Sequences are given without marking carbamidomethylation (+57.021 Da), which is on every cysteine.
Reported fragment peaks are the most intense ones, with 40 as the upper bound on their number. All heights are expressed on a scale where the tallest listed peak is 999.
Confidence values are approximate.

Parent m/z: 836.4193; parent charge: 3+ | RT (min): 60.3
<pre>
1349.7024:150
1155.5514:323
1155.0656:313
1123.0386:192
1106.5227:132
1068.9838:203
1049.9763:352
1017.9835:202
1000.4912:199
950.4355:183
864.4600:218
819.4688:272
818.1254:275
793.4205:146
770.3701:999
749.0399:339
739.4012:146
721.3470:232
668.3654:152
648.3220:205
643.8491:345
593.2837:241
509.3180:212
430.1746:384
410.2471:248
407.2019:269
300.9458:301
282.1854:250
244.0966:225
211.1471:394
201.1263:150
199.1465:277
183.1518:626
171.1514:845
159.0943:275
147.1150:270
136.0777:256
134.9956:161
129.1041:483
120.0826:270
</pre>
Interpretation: VVPLAQVEEETM(+15.99)DWAEEM(+15.99)LKK (fairly high, 90%)
Precursor error: +15.5 ppm; Backbone bonds with an ion: 7 of 20; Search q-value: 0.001; Source protein: 1,4-dihydroxy-2-naphthoyl-CoA synthase (menB, A0A1D2LP08); Precursor neutral mass: 2506.236 Da; Residues the ladder does not order: A5-Q6, V7-W14, E16-K20
Assigned peaks: 129.1041 is y1-H2O | 147.1150 is y1 | 159.0943 is imm W | 171.1514 is a2 | 199.1465 is b2 | 282.1854 is internal-PLA | 410.2471 is internal-PLAQ | 509.3180 is internal-PLAQV | 770.3701 is y19 3+ | 793.4205 is y6 | 819.4688 is b8-NH3 | 864.4600 is y7 | 950.4355 is y15 2+ | 1017.9835 is y17-CH4SO 2+ | 1049.9763 is y17 2+ | 1106.5227 is y18 2+ | 1155.0656 is y19 2+

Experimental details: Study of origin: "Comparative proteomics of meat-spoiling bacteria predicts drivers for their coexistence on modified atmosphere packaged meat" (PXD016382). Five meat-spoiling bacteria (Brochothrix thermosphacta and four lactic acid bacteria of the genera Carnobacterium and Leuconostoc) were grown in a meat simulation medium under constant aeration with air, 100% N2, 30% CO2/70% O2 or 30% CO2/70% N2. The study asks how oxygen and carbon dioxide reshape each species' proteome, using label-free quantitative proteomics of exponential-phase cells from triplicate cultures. Sample conditions: material: bacterial cells; medium: meat simulation medium; time: exponential growth phase. Protease: trypsin. The instrument in this experiment was Q Exactive HF-X; ions were fragmented by HCD.